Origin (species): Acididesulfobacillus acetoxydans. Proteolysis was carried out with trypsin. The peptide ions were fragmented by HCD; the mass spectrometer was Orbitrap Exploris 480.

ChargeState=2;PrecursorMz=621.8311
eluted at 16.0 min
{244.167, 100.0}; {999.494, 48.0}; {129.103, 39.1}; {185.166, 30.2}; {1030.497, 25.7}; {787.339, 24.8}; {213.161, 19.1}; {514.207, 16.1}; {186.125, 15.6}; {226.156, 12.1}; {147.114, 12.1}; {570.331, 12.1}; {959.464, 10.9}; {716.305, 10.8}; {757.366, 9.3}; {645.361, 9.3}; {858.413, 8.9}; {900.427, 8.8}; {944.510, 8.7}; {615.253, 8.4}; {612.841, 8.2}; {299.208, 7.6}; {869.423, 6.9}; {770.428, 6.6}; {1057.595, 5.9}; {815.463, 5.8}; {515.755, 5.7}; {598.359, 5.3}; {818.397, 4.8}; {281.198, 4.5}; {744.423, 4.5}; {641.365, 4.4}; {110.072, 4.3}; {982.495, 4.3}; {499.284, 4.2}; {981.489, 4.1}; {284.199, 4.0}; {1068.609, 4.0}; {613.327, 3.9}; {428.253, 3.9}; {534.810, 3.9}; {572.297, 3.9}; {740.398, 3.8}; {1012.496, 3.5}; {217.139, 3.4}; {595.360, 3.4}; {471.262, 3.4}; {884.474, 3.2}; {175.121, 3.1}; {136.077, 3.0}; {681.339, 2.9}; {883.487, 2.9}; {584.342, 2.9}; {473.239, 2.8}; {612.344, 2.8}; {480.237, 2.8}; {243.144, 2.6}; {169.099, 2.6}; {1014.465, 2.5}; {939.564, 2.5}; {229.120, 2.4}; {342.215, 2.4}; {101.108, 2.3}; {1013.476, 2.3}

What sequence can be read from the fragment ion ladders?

With m/z 621.8311 and charge 2+, the precursor has a neutral mass of 1241.648 Da.

y series, read from the C-terminus, starting from water plus a proton (19.018):
y1 147.114: +128.096 = K
y2 244.167: +97.053 = P
y4 473.239: +229.072 = a gap (could be D + N, in either order)
y6 757.366: +284.127 = a gap (could be F + H, in either order)
y7 858.413: +101.047 = T
y8 959.464: +101.051 = T
y9 1030.497: +71.033 = A
Subtracting the last y ion from MH+: 212.16 = a gap (could be L/I + V, in either order)

b ions, from the N-terminus, starting at a proton (1.007):
b2 213.161: +212.154 = a gap (could be L/I + V, in either order)
b3 284.199: +71.038 = A
b 770.428: +486.229 = a gap (residues unknown)
b 884.474: +114.046 = N
b 999.494: +115.020 = D
Remainder from the last b ion to MH+ minus water: 225.15 = a gap (could be K + P, in either order)

Combined: {212.154}ATT{284.127}NDPK. These steps give only the mass of each gap.

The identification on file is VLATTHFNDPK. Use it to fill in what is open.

The gap of 212.154 is VL, calculated 212.152.
The gap of 284.127 is HF, calculated 284.127.
Total: 1241.640 Da calculated, 1241.648 Da from the precursor.

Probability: 0.99
Fragment assignments: 101.108 is K immonium; 110.072 is H immonium; 129.103 is y1-H2O+; 147.114 is y1+; 185.166 is a2+; 213.161 is b2+; 226.156 is y2-H2O+; 244.167 is y2+; 284.199 is b3+; 473.239 is y4+; 480.237 is y8++; 514.207 is HFND internal; 515.755 is y9++; 572.297 is y10++; 757.366 is y6+; 770.428 is b7+; 858.413 is y7+; 884.474 is b8+; 959.464 is y8+; 981.489 is b9-H2O+; 982.495 is b9-H2O+ M+1; 999.494 is b9+; 1012.496 is y9-H2O+; 1013.476 is y9-NH3+; 1030.497 is y9+